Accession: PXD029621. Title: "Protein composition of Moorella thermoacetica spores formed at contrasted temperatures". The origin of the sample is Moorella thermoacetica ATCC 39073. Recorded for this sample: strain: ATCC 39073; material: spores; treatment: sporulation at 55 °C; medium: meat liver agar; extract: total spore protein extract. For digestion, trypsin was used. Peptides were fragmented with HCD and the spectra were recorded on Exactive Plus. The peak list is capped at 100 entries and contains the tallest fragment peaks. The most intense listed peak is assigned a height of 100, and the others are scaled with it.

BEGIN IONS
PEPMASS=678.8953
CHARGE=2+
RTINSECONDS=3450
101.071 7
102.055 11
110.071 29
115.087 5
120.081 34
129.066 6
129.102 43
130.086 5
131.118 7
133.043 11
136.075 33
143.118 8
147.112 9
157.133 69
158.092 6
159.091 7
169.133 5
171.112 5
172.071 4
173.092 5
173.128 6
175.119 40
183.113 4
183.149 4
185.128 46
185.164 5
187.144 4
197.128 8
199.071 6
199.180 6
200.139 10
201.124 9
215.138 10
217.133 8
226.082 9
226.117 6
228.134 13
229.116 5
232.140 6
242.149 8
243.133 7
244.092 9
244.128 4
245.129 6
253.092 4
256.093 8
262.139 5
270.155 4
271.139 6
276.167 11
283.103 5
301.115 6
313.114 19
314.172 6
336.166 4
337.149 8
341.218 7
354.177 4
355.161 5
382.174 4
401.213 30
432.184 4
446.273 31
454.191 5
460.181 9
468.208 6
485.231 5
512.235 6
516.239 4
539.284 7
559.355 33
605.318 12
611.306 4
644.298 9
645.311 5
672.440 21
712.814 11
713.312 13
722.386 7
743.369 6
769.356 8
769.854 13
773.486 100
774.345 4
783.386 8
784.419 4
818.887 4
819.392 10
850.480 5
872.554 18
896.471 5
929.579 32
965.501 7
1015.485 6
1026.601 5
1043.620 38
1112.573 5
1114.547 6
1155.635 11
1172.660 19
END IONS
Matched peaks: y1 at 175.119 | y2 at 276.167 | y4 at 446.273 | y5 at 559.355 | y6 at 672.440 | y7 at 773.486 | y8 at 872.554 | y9 at 929.579 | y10 at 1043.620 | y11 at 1172.660 | b2 at 185.128 | b3 at 314.172 | b5 at 485.231 | y1-17 at 158.092 | y10-17 at 1026.601 | y11-17 at 1155.635 | b5-17 at 468.208 | a2 at 157.133 | int(IG-28) at 143.118 | int(IG) at 171.112 | int(NG) at 172.071 | int(VT-28) at 173.128 | int(VT-18) at 183.113 | int(TI-28) at 187.144 | int(TI-18) at 197.128 | int(VT) at 201.124 | int(TI) at 215.138 | int(EN-18) at 226.082 | int(LE) at 243.133 | int(EN) at 244.092 | int(NGV) at 271.139 | int(ENG-18) at 283.103 | int(ENG) at 301.115 | imm(E) at 102.055
Call: ALENGVTIIGLTR (confidence 99%)
Precursor mass error: -0.9 ppm
Bonds covered: 10 of 12
Observed mass: 1355.776 Da
Order not shown by the fragments: A1-L2, G10-L11